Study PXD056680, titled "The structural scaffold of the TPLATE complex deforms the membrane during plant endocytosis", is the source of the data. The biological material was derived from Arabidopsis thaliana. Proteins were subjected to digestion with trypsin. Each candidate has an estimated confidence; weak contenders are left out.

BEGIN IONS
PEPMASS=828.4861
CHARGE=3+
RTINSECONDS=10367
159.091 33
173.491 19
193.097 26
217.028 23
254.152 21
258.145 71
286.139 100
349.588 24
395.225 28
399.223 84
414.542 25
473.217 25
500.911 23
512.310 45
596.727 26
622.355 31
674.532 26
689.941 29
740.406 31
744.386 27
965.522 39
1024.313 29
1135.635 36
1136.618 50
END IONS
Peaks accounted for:
258.145  a2
286.139  b2
395.225  y3
399.223  b3
512.310  b4
622.355  y6
740.406  b6
965.522  y9
1135.635  y11
Ranking:
1) (+57.02)-DLLLLDVVPLSLGIETLGAVFTK, 35%
2) something unlisted, 65%